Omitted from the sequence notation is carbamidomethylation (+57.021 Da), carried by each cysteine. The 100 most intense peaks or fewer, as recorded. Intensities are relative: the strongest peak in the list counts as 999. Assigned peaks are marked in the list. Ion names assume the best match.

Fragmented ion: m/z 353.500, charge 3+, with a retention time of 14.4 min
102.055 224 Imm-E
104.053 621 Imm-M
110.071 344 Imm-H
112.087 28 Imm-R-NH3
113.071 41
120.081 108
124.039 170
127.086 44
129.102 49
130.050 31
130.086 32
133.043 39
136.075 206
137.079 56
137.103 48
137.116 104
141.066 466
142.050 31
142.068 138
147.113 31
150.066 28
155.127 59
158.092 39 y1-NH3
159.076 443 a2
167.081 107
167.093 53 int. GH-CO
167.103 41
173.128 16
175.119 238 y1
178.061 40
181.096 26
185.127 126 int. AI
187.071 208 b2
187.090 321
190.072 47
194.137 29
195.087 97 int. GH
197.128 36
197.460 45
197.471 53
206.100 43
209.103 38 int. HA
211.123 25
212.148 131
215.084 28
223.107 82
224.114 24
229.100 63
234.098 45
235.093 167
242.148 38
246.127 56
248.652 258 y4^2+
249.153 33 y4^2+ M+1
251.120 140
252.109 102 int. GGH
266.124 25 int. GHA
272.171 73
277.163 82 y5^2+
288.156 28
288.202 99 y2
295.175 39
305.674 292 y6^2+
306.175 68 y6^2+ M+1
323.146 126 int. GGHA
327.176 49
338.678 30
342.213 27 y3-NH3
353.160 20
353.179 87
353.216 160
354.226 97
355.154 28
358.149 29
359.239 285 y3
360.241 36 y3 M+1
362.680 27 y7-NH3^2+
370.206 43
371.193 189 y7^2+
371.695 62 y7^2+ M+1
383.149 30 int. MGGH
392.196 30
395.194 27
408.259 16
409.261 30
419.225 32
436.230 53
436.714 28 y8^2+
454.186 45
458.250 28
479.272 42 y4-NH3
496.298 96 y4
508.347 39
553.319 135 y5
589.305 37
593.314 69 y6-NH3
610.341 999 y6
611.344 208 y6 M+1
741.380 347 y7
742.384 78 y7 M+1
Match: GEMMGGHAIR, confident
Molecular formula: C42H71N15O13S2
Explained intensity: 59%
Bond coverage: 8 of 9
Order taken from the database: G1-E2

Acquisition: This one is from Homo sapiens. The fragmentation method was HCD.